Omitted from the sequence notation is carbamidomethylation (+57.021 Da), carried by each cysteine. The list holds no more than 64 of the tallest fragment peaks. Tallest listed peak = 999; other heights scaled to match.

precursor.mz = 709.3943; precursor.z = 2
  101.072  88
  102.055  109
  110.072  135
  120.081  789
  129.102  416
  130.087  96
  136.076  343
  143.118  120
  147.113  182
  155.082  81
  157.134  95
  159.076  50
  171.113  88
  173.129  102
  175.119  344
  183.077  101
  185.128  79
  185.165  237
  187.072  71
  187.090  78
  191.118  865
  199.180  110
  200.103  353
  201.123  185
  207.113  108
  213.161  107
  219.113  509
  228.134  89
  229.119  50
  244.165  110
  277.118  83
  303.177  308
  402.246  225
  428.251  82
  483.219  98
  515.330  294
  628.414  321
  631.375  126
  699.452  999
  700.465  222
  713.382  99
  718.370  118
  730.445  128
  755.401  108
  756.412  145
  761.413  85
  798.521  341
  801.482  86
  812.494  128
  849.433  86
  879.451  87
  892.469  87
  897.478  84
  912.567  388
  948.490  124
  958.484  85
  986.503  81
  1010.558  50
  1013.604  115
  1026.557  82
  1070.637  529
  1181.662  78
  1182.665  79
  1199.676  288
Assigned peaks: immonium E = 102.06, immonium F = 120.08, int VA-CO = 143.12, int AL-CO = 157.13, int GT = 159.08, int VA = 171.11, y1 = 175.12, int AL = 185.13, int LV-CO = 185.17, int EG = 187.07, a2 = 191.12, int LV = 213.16, b2 = 219.11, int VGA = 228.13, int FE = 277.12, y3 = 303.18, y4 = 402.25, y5 = 515.33, y6 = 628.41, y7 = 699.45, y8 = 798.52, y9 = 912.57, y10 = 1013.60, y11 = 1070.64, y12-H2O = 1181.66, y12-H2O iso1 = 1182.67, y12 = 1199.68
Ranked matches:
#1 AFEGTNVALLVGAR (secure, 99%)
Mods: none
Monoisotopic mass: 1416.7725 Da
Precursor error: +1.1 ppm
Share of listed intensity explained: 62%
Bonds covered: 11 of 13
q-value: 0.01
Source protein: Malate dehydrogenase (mdh, Q0RE66)
Protein positions: 78-91
Residues whose order the peaks leave open: A1-F2, G12-A13

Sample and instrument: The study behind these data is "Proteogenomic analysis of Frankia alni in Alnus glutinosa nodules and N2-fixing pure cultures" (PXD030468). The origin of the sample is Frankia alni. Pellets lysed in LDS buffer with bead-beating, short SDS-PAGE, single-band in-gel reduction, iodoacetamide alkylation and trypsin digestion. NanoLC C18 60 min gradient on a Q Exactive HF, Top20 data-dependent acquisition, spectral counting. Recorded for this sample: strain: ACN14a. The protein sample was treated with trypsin for digestion. The mass spectrometer was Q Exactive HF.